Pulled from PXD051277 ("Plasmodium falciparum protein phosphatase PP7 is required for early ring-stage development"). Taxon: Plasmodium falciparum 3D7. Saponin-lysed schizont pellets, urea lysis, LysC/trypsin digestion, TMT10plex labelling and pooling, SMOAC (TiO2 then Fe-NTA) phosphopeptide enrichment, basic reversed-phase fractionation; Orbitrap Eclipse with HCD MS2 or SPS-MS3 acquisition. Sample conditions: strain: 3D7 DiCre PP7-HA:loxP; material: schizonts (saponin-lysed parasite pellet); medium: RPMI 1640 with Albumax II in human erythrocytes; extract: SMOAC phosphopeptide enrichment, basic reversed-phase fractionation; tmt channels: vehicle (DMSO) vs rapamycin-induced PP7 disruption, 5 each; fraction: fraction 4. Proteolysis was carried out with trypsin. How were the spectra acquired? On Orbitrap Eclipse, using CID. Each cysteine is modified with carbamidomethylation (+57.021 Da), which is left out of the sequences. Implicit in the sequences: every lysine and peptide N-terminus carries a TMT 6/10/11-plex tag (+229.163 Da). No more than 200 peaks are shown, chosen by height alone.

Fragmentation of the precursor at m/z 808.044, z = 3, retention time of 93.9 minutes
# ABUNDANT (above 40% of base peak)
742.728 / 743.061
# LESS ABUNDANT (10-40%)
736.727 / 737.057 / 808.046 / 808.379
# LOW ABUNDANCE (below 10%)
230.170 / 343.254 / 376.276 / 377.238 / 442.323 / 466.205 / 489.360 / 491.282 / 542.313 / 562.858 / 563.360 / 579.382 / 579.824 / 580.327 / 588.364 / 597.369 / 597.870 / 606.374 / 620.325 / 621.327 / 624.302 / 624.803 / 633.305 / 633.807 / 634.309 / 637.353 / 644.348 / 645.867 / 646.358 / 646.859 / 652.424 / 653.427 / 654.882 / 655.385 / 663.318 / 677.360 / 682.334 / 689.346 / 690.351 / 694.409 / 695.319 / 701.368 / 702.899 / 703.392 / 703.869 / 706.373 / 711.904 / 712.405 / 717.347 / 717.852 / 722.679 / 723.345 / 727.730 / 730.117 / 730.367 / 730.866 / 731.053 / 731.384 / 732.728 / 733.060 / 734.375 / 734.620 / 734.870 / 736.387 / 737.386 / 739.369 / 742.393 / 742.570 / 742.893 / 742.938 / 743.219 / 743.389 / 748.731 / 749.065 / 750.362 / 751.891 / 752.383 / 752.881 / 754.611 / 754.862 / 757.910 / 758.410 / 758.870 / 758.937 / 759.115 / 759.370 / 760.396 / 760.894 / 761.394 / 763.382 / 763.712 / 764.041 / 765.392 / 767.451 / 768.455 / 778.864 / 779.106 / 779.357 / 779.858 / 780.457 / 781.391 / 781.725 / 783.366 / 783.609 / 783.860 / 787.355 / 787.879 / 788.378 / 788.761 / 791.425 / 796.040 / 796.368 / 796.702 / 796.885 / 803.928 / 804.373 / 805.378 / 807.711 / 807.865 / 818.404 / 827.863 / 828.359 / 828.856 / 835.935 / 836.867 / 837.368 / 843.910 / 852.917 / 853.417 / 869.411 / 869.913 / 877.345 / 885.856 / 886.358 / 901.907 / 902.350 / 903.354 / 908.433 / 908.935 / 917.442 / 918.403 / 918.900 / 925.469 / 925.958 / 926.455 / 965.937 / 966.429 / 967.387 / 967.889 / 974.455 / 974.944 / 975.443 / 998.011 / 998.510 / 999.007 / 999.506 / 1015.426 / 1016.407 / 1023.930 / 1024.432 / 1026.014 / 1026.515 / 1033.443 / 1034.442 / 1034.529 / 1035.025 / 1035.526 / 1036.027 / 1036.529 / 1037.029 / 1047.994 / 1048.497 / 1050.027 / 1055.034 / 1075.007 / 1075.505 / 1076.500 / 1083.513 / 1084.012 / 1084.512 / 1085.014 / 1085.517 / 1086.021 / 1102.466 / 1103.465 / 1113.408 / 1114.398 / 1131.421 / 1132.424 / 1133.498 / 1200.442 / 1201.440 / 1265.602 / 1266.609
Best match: FNES[Phospho]DNDS[Phospho]KDYLK
Match probability: 0.99
Modified residues: phosphorylation on S4 and phosphorylation on S8; Monoisotopic mass: 2421.1111 Da; Explained intensity: 30%; Taxon: Plasmodium falciparum; Order taken from the database: none
Interpreted peaks:
ion	m/z
precursor^3+ M+1	808.379
precursor^3+	808.046
y3	652.424
y6-H3PO4^2+	597.369
y8-H3PO4^2+	711.904
y8^2+	760.894
b10-H3PO4^2+	836.867
y6^2+	646.358
y5^2+	562.858
b7-H3PO4	1033.443
b7	1131.421
y8-H3PO4^2+ M+1	712.405
b5	902.350
b9-H3PO4^2+	779.357
b10^2+	885.856
y6-H3PO4^2+ M+1	597.870
y8^2+ M+1	761.394
b5-H3PO4	804.373
b10-H3PO4^2+ M+1	837.368
y1	376.276
y5^2+ M+1	563.360
b3	620.325
y6^2+ M+1	646.859
b12-H3PO4^2+	974.944
y3 M+1	653.427
b4-H3PO4	689.346
y2	489.360
b10^2+ M+1	886.358
b12^2+	1023.930
b8-H3PO4	1200.442
b7 M+1	1132.424
y10-H3PO4^2+	852.917
y8-NH3^2+	752.383
y4	767.451
y6-H2O^2+	637.353
b12^2+ M+1	1024.432
b12-H3PO4^2+ M+1	975.443
b5 M+1	903.354
b11^2+ M+1	967.889
b7-H3PO4 M+1	1034.442
b11^2+	967.387
b9-H3PO4^2+ M+1	779.858
b2	491.282
y8-H2O^2+	751.891
y7-H3PO4^2+	654.882
y7^2+	703.869
y10-H3PO4^2+ M+1	853.417
b1	377.238
b4-H3PO4 M+1	690.351
y8-NH3^2+ M+1	752.881
b5-H3PO4 M+1	805.378
y7-H3PO4^2+ M+1	655.385
b12-NH3^2+	1015.426
y9^2+	818.404
b8-H3PO4 M+1	1201.440
y10^2+	901.907
cleaved tag	230.170
y12-H3PO4^2+	974.455
b3 M+1	621.327
y4 M+1	768.455
y11-H3PO4^2+	917.442
b7-NH3	1114.398
b10-NH3^2+	877.345
b7-H2O	1113.408